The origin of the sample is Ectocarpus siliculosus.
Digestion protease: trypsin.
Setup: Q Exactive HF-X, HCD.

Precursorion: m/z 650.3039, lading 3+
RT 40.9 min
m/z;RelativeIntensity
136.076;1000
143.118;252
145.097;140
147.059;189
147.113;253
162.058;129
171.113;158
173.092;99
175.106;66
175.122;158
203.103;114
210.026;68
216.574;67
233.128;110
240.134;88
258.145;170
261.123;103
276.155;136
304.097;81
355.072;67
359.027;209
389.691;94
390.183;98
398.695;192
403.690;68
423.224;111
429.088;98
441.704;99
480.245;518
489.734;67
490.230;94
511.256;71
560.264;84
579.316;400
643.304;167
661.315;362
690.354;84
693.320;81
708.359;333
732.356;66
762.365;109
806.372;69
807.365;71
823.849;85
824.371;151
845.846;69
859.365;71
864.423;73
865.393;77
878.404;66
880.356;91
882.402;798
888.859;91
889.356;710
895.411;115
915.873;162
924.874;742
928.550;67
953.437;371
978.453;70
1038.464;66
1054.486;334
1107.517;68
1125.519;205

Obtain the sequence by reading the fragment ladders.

From precursor m/z 650.3039 and charge 3+, the neutral mass comes to 1947.890 Da.

The y series goes from the C-terminus, and its starting value is water plus a proton (19.018):
y1 147.113: +128.095 = K
y2 276.155: +129.042 = E
y3 423.224: +147.069 = F
y4 480.245: +57.021 = G
y5 579.316: +99.071 = V
y6 708.359: +129.043 = E
y? 882.402: +174.043 = a gap, not read here
y? 953.437: +71.035 = A
y? 1054.486: +101.049 = T
y? 1125.519: +71.033 = A
Last y -> MH+ (whole peptide): 823.38 = a gap, not read here

b ladder from the N-terminus, baseline proton = 1.007:
b2 203.103: +202.096 = tentatively A + M, or T + T, order unknown
b? 560.264: +357.161 = a gap, not read here
b? 661.315: +101.051 = T
b? 824.371: +163.056 = Y
b? 895.411: +71.040 = A

What the steps support is {202.096}{357.161}TYATA{174.043}EVGFEK; they leave the rest open.

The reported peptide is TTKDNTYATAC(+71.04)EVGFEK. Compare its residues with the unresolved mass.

202.096 = TT (calculated 202.095)
357.161 = KDN (calculated 357.165)
174.043 = C(+71.04) (calculated 174.046)
Whole peptide: calculated 1947.888 Da, measured 1947.890.

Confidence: 90%
Peak annotations: 136.076 Imm-Y, 145.097 int AT-CO, 147.113 y1+, 173.092 int AT, 175.106 a2+, 203.103 b2+, 258.145 y2-H2O+, 276.155 y2+, 304.097 int C(+71.04)E, 403.690 b7-H2O++, 423.224 y3+, 441.704 y7++, 480.245 y4+, 489.734 b9-H2O++, 560.264 b5+, 579.316 y5+, 643.304 b6-H2O+, 661.315 b6+, 708.359 y6+, 806.372 b7-H2O+, 824.371 b7+, 865.393 y15-NH3++, 882.402 y7+, 895.411 b8+, 953.437 y8+, 978.453 b9-H2O+, 1054.486 y9+, 1107.517 y10-H2O+, 1125.519 y10+